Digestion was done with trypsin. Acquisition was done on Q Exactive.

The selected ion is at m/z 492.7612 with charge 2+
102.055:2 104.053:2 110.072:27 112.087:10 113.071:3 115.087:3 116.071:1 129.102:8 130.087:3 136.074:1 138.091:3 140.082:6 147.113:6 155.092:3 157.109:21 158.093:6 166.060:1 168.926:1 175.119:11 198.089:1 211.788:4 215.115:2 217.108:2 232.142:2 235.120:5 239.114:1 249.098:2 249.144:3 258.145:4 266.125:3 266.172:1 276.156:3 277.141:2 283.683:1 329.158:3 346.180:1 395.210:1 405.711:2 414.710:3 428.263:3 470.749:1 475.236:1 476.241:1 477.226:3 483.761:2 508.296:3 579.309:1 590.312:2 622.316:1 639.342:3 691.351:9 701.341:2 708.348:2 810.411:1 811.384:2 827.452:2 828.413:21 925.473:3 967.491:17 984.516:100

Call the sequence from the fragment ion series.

For the precursor at m/z 492.7612 in charge state 2+, the neutral mass is 983.508 Da.

y series, read from the C-terminus, starting from water plus a proton (19.018):
y1 175.119: +156.101 = R
y2 232.142: +57.023 = G
y3 346.180: +114.038 = N
y4 477.226: +131.046 = M
y5 590.312: +113.086 = L/I
y6 691.351: +101.039 = T
y7 828.413: +137.062 = H
Delta mass, final y ion to intact peptide (MH+): 156.10 = R

b series read N-terminus first; origin at a proton (1.007):
b? 395.210: +394.203 = unidentified residues
b? 508.296: +113.086 = L/I
b? 639.342: +131.046 = M
b? 810.411: +171.069 = a mass that would fit G + N
Subtracting water and the last b ion from MH+: 156.09 = R

The peptide assignment is RHTIMNGR, for which the calculated mass is 983.508 Da. The masses do not tell L from I, so that choice is not read from the ladders.

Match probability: 99%
Explained peaks: 104.053 [imm M]; 110.072 [imm H]; 112.087 [imm R-NH3]; 157.109 [y1-H2O]; 158.093 [y1-NH3]; 175.119 [y1]; 215.115 [y2-NH3]; 232.142 [y2]; 239.114 [y4++]; 266.172 [a2]; 276.156 [b2-H2O]; 277.141 [b2-NH3]; 329.158 [y3-NH3]; 346.180 [y3]; 395.210 [b3]; 405.711 [b7++]; 414.710 [y7++]; 477.226 [y4]; 483.761 [prec-H2O++]; 508.296 [b4]; 590.312 [y5]; 622.316 [b5-NH3]; 639.342 [b5]; 691.351 [y6]; 810.411 [b7]; 811.384 [y7-NH3]; 828.413 [y7]; 984.516 [prec]